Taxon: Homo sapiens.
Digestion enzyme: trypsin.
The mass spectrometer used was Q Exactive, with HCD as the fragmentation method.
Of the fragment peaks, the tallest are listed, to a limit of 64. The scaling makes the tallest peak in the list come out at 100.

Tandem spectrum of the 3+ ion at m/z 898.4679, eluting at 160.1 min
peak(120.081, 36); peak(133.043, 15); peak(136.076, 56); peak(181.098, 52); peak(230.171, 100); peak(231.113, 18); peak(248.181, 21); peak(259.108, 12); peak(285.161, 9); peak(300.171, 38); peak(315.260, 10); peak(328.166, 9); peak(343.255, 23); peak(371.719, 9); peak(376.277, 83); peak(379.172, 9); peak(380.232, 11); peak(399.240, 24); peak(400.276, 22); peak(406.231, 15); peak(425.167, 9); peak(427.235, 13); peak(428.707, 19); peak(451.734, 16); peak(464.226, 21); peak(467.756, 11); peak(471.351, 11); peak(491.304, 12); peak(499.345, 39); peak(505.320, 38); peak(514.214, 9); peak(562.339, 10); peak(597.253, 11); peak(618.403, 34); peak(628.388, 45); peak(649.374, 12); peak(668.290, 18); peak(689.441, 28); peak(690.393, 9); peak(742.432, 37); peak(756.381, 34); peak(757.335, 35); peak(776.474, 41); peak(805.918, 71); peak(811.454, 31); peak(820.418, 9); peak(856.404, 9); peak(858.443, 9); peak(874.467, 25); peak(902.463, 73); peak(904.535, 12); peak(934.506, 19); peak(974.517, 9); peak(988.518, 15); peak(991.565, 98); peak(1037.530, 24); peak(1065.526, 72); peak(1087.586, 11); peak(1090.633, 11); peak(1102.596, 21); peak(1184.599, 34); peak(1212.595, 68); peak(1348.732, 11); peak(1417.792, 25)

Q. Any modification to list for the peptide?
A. Yes. Reportable: a TMT 6/10/11-plex tag on the N-terminus, carbamidomethylation on C6, oxidation on M10 and a TMT 6/10/11-plex tag on K19.

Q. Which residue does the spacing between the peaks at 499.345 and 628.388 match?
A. The gap equals 129.043 and corresponds to glutamate (E), which has a residue mass of 129.043.

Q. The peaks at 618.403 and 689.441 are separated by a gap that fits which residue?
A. The two peaks differ by 71.038; this matches alanine (A), residue mass 71.037.

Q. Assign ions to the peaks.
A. y1 +K[+229.1629] (376.277), y2 +E (505.320), y3 +L (618.403), y4 +A (689.441), y5 +S (776.474), y6 +Q (904.535), y7 +S (991.565), y8 +V (1090.633), b1 +[+229.1629]-L (343.255), b2 +G (400.276), b3 +V (499.345), b4 +E (628.388), b5 +N (742.432), b6 +C[+57.0215] (902.463), b7 +Y (1065.526), b8 +F (1212.595), y11-CH4SO (1417.792), a1 (315.260), a3 (471.351), a6 (874.467), a7 (1037.530), a8 (1184.599), immonium F (120.081), immonium C(cam) (133.043), immonium Y (136.076), intact tag (230.171)

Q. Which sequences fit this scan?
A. [+229.1629]-LGVENC[+57.0215]YFPM[+15.9949]FVSQSALEK[+229.1629] (probable, 90%)

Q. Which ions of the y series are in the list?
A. y1, y2, y3, y4, y5, y6, y7 and y8.

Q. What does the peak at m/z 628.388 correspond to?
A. Identity of m/z 628.388: b4 - the first 4 residues (LGVE), charge 1+.

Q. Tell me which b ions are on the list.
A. b1, b2, b3, b4, b5, b6, b7 and b8.